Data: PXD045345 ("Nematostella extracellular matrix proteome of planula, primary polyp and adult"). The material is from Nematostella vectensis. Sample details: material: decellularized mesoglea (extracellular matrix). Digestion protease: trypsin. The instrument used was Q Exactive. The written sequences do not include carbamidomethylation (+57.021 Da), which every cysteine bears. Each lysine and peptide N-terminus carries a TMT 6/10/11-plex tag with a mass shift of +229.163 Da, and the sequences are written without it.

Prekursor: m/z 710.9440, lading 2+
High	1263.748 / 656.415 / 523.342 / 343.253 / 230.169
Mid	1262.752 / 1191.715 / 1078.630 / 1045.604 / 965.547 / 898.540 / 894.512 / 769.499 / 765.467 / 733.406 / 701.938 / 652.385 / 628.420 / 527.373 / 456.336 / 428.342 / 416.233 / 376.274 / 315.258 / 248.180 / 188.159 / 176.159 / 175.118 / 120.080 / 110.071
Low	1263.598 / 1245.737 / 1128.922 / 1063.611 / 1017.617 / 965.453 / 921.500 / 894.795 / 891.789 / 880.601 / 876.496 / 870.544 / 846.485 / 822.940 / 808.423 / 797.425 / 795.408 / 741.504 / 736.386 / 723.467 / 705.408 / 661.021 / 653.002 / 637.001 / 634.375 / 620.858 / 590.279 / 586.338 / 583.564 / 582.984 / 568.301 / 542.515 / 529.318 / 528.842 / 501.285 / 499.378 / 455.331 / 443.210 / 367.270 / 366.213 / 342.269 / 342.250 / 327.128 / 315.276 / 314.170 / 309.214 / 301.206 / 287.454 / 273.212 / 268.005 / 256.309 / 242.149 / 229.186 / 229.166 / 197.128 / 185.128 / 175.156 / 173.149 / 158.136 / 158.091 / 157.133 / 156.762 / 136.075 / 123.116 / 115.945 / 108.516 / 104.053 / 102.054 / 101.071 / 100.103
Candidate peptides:
- LLAELEFK: 99%
Modified residues: only the fixed ones
Calculated monoisotopic mass: 1419.8743 Da
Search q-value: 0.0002
Source protein: Neuroglian (NEMVEDRAFT_v1g240518, A7RT95)
Protein positions: 124-131
Species: Nematostella vectensis
Peaks accounted for: {"102.054": "immonium E", "120.080": "immonium F", "157.133": "LA-CO internal", "185.128": "LA internal", "230.169": "intact tag", "314.170": "LAE internal", "315.258": "a1+", "343.253": "b1+", "376.274": "y1+", "428.342": "a2+", "443.210": "AELE internal", "456.336": "b2+", "499.378": "a3+", "523.342": "y2+", "527.373": "b3+", "628.420": "a4+", "634.375": "y3-H2O+", "652.385": "y3+", "656.415": "b4+", "701.938": "precursor-H2O++", "741.504": "a5+", "765.467": "y4+", "769.499": "b5+", "870.544": "a6+", "876.496": "y5-H2O+", "894.512": "y5+", "898.540": "b6+", "965.547": "y6+", "1017.617": "a7+", "1045.604": "b7+", "1078.630": "y7+"}